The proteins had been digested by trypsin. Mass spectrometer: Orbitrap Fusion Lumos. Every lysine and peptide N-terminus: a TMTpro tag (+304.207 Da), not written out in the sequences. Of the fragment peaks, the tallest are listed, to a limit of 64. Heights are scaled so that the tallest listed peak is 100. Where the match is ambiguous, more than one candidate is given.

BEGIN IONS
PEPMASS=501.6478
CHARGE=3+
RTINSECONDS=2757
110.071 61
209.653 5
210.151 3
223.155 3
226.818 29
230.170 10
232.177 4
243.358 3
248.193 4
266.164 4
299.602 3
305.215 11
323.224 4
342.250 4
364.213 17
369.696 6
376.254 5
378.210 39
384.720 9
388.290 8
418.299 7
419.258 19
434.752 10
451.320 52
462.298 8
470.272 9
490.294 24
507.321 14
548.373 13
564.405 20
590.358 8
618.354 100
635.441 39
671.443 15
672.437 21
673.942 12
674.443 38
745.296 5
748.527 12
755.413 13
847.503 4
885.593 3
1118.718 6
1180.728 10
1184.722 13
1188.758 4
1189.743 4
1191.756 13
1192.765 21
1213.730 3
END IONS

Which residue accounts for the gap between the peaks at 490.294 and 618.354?
The separation is 128.060, consistent with glutamine (Q) at residue mass 128.059.

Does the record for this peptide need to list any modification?
The answer is no.

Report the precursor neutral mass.
The calculation (m/z − 1.00728) × 3 returns 1501.922 Da.

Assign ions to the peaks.
451.320 -> y1 +K, 564.405 -> y2 +I, 635.441 -> y3 +A, 748.527 -> y4 +L, 885.593 -> y5 +H, 507.321 -> y6++ +Q, 419.258 -> b1 +N, 490.294 -> b2 +A, 618.354 -> b3 +Q, 755.413 -> b4 +H, 378.210 -> b4++, 434.752 -> b5++ +L, 470.272 -> b6++ +A, 369.696 -> b4-NH3++, 462.298 -> a2, 590.358 -> a3, 110.071 -> imm H, 305.215 -> whole tag

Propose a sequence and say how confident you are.
NAQHLAIK [0.99]

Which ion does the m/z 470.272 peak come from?
m/z 470.272 is due to b6++, that is, the first 6 residues (NAQHLA), charge 2+.

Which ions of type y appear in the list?
y1, y2, y3, y4, y5 and y6.

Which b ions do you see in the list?
b1, b2, b3, b4, b5 and b6.